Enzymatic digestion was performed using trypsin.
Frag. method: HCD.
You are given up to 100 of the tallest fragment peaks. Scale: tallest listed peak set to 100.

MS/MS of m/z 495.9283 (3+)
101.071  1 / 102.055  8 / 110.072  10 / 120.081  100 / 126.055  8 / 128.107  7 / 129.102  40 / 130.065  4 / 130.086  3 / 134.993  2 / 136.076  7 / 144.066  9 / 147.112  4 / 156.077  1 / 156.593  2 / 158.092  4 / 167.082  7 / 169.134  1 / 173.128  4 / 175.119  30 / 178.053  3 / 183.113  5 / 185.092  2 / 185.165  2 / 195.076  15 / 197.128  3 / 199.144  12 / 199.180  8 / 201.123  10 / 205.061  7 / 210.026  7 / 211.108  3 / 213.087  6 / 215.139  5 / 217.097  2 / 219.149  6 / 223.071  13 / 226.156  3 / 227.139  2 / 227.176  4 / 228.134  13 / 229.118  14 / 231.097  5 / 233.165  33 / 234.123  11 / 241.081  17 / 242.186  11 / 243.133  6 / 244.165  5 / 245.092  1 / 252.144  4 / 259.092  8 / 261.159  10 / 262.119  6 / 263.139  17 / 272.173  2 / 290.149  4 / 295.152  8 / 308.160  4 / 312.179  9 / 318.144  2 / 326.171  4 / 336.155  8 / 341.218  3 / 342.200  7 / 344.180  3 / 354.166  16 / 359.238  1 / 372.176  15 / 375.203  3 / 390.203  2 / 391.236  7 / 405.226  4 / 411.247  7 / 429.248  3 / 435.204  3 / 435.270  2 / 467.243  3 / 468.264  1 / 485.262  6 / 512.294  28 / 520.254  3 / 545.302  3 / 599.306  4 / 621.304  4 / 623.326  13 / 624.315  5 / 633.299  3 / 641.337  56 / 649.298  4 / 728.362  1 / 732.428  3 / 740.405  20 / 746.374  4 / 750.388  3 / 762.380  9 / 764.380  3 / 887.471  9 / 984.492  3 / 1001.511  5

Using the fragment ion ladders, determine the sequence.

Precursor (3+) at m/z 495.9283: neutral mass 1484.763 Da.

y series, read from the C-terminus, beginning at water plus a proton (19.018):
y1 175.119: +156.101 = R
y2 312.179: +137.060 = H
y3 411.247: +99.068 = V
y4 512.294: +101.047 = T
y5 641.337: +129.043 = E
y6 740.405: +99.068 = V
y7 887.471: +147.066 = F
y8 1001.511: +114.040 = N
Gap from the last y ion to MH+: 484.26 = a stretch of undetermined residues

b series (read from the N-terminus; start 1.007, a proton):
b2 259.092: +258.085 = a gap consistent with E + E
b3 372.176: +113.084 = L/I
b4 485.262: +113.086 = L/I
b5 599.306: +114.044 = N
b6 746.374: +147.068 = F

These steps get as far as <gap 258.085>LLNFVETVHR, leaving the gaps open. Mass does not tell L from I, so L stands for either.

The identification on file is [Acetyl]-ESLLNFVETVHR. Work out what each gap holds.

[Acetyl]-ES accounts for the 258.085 gap (calc. 258.085).
Whole peptide: calculated 1484.762 Da, measured 1484.763.

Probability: 0.99
Peak labels: 175.119: y1; 312.179: y2; 156.593: y2(2+); 411.247: y3; 512.294: y4; 641.337: y5; 740.405: y6; 887.471: y7; 1001.511: y8; 259.092: b2; 372.176: b3; 485.262: b4; 599.306: b5; 746.374: b6; 158.092: y1-NH3; 295.152: y2-NH3; 623.326: y5-H2O; 624.315: y5-NH3; 984.492: y8-NH3; 241.081: b2-H2O; 354.166: b3-H2O; 728.362: b6-H2O; 144.066: a1; 231.097: a2; 344.180: a3; 173.128: int. SL-CO; 183.113: int. SL-H2O; 199.180: int. LL-CO; 201.123: int. SL; 211.108: int. VE-H2O; 227.176: int. LL; 228.134: int. LN; 229.118: int. VE; 234.123: int. NF-CO; 262.119: int. NF; 341.218: int. LLN; 375.203: int. LNF; 102.055: imm E; 110.072: imm H; 120.081: imm F